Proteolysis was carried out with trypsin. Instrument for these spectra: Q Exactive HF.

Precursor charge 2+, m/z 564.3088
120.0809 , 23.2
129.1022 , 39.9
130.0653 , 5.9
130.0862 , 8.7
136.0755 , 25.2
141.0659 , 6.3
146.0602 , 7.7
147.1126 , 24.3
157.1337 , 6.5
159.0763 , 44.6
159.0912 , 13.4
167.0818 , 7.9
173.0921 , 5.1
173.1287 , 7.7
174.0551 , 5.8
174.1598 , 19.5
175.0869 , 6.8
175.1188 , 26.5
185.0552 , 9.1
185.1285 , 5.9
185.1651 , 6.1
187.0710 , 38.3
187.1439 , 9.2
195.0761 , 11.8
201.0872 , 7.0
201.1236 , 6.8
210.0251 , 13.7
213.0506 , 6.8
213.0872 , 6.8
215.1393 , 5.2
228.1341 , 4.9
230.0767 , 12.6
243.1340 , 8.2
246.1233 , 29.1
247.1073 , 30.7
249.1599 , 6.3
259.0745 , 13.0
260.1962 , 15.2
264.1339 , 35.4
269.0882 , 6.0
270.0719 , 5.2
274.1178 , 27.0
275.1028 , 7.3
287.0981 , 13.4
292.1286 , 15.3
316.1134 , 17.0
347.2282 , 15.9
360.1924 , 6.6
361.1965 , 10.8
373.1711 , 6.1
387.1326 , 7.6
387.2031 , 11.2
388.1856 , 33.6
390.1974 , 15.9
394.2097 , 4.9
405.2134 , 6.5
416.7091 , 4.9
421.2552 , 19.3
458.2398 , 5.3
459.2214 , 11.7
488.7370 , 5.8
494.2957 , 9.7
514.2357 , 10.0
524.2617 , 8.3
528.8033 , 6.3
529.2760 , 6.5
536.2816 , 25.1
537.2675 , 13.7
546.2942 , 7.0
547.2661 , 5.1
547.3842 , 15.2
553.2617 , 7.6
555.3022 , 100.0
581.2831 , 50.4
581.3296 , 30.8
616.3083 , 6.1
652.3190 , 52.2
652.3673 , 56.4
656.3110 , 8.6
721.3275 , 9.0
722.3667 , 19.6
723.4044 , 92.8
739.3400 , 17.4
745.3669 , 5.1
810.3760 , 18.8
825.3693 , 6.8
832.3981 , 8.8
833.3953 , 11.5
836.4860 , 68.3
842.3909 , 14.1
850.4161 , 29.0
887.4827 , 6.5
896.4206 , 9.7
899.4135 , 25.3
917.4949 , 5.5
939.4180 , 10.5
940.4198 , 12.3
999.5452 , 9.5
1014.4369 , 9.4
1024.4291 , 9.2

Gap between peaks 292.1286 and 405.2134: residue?
Spacing 113.0848 -> leucine or isoleucine (L/I), residue mass 113.0841.

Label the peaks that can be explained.
120.08 (imm. F), 129.10 (y1-H2O), 130.09 (y1-NH3), 136.08 (imm. Y), 141.07 (int. AS-H2O), 147.11 (y1), 157.13 (int. LA-CO), 159.08 (int. AS), 173.13 (int. SL-CO), 185.13 (int. LA), 201.12 (int. SL), 260.20 (y2), 264.13 (a2), 274.12 (b2-H2O), 275.10 (b2-NH3), 292.13 (b2), 347.23 (y3), 387.20 (b3-H2O), 388.19 (b3-NH3), 405.21 (b3), 458.24 (b4-H2O), 459.22 (b4-NH3), 494.30 (y4), 529.28 (b5-H2O), 555.30 (precursor-H2O++), 581.33 (y5), 616.31 (b6-H2O), 652.37 (y6), 723.40 (y7), 836.49 (y8), 999.55 (y9)

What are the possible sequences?
#1 QYLAASFSLK - confident
Probable co-eluting peptide: NDGWAGYWR (2+), giving 175.12 (y1), 230.08 (b2), 287.10 (b3), 361.20 (y2), 524.26 (y3), 581.28 (y4), 652.32 (y5)